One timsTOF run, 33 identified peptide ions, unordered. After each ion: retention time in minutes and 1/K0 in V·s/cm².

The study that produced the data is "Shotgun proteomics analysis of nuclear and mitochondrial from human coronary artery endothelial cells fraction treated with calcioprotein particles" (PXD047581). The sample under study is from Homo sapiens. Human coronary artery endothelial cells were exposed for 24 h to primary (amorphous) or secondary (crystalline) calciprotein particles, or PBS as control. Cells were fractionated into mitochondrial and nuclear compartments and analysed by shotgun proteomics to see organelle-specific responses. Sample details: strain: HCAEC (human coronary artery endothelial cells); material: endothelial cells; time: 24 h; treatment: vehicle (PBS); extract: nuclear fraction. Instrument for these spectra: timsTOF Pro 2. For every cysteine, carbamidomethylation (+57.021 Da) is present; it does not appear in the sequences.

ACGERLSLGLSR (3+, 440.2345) RT 18.4 min; 1/K0 = 0.759
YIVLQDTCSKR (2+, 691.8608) RT 14.3 min; 1/K0 = 1.000
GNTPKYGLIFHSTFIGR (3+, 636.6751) RT 32.2 min; 1/K0 = 0.914
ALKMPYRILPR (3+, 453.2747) RT 24.3 min; 1/K0 = 0.818
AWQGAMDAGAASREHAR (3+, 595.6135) RT 11.4 min; 1/K0 = 0.864
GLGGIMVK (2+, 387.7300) RT 20.6 min; 1/K0 = 0.738
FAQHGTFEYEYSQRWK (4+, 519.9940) RT 21.3 min; 1/K0 = 0.832
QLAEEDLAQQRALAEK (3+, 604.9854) RT 19.7 min; 1/K0 = 0.849
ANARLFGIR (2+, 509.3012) RT 17.4 min; 1/K0 = 0.883
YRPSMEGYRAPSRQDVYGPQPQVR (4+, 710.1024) RT 18.8 min; 1/K0 = 0.910
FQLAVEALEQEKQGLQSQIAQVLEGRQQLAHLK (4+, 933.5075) RT 49.8 min; 1/K0 = 1.135
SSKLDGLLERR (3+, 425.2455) RT 15.8 min; 1/K0 = 0.761
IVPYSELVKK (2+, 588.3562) RT 20.1 min; 1/K0 = 0.919
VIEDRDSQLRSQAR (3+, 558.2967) RT 8.8 min; 1/K0 = 0.848
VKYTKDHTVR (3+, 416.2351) RT 7.2 min; 1/K0 = 0.751
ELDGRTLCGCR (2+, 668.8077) RT 11.8 min; 1/K0 = 0.956
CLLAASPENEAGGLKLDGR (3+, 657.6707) RT 30.0 min; 1/K0 = 0.940
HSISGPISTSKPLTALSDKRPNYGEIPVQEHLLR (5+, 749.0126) RT 32.7 min; 1/K0 = 1.008
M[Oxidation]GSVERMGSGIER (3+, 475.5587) RT 10.9 min; 1/K0 = 0.739
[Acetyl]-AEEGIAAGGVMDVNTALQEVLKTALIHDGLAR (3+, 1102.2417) RT 54.1 min; 1/K0 = 1.334
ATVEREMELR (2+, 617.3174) RT 13.0 min; 1/K0 = 0.938
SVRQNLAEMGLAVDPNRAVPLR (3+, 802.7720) RT 35.0 min; 1/K0 = 1.054
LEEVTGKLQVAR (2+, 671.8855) RT 17.6 min; 1/K0 = 0.997
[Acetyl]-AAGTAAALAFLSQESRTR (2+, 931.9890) RT 46.5 min; 1/K0 = 1.251
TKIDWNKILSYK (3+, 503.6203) RT 31.6 min; 1/K0 = 0.803
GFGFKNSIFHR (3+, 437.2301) RT 22.4 min; 1/K0 = 0.741
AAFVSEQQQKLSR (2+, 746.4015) RT 12.6 min; 1/K0 = 1.056
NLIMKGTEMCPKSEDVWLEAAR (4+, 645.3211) RT 34.2 min; 1/K0 = 0.865
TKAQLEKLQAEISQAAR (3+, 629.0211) RT 24.8 min; 1/K0 = 0.872
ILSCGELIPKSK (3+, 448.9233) RT 20.9 min; 1/K0 = 0.804
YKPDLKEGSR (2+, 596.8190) RT 8.1 min; 1/K0 = 0.906
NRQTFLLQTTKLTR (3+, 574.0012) RT 21.1 min; 1/K0 = 0.847
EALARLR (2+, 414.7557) RT 17.4 min; 1/K0 = 0.787